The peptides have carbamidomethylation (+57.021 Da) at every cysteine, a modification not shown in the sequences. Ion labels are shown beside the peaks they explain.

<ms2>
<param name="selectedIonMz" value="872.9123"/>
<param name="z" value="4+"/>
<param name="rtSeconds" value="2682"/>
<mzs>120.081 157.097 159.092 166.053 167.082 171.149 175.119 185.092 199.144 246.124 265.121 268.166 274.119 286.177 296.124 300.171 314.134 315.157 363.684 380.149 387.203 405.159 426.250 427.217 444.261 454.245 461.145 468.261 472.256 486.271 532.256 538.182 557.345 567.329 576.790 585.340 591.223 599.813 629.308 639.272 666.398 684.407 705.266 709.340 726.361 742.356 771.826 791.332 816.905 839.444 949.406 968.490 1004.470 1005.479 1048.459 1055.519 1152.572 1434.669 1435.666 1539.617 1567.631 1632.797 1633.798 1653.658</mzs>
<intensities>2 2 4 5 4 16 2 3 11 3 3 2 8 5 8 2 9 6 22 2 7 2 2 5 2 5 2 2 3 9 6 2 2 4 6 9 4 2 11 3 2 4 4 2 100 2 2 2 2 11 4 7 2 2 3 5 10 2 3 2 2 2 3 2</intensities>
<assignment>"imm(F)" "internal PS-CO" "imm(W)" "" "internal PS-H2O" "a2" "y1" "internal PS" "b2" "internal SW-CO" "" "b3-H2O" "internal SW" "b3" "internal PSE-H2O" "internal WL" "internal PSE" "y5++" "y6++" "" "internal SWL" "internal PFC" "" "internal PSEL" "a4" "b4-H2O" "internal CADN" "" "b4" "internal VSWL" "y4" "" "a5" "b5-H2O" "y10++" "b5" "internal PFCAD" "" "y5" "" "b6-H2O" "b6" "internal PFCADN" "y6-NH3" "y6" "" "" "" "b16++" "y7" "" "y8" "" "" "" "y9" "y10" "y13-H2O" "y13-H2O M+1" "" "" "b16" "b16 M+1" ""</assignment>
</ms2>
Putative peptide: VVSWLVSAEGSHPDPAPFCADNPSELPPPMER
Chance of being right: 0.90
Chemical formula: C154H230N40O49S2 | Calculated monoisotopic mass: 3487.6177 Da | Precursor error: +0.7 ppm | Intensity explained: 89% | Backbone bonds with an ion: 14 of 31 | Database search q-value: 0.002

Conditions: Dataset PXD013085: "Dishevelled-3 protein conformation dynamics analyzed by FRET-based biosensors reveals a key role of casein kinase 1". The sample material stems from Homo sapiens. Conditions of this sample: strain: HEK293; material: immunoprecipitated FLAG-DVL3 gel band from cells; genotype: FLAG-DVL3 overexpression; extract: TiO2 phosphopeptide enrichment; method: nanoLC-MS/MS DDA HCD, 65 min gradient. Enzyme used for proteolysis: trypsin. These are HCD spectra.